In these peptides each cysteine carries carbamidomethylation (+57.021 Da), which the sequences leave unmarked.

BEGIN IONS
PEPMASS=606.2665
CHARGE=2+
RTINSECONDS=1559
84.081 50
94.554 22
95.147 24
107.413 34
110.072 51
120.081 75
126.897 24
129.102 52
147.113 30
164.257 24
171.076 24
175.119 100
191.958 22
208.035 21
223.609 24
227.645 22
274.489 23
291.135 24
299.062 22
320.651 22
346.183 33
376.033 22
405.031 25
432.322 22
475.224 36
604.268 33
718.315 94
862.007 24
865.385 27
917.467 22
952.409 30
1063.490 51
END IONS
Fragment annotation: {"y1+ +R": 175.119, "y3+ +GN": 346.183, "y4+ +E": 475.224, "y5+ +E": 604.268, "y6+ +N": 718.315, "y7+ +F": 865.385, "y8+ +S": 952.409, "immonium F": 120.081}
ID: GTTSFNEEGNR
Probability correct: 0.99
Mods: none | Molecular formula: C48H74N16O21 | Monoisotopic mass: 1210.5214 Da | Mass error: -2.5 ppm | Intensity explained: 38% | From protein: Nucleolar protein NET1 (NET1, P47035) | Location: 837-847

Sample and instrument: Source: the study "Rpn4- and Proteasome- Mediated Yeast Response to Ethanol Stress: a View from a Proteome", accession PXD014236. Taxon: Saccharomyces cerevisiae. The peptides come from proteins digested with trypsin. Instrument for these spectra: Q Exactive HF.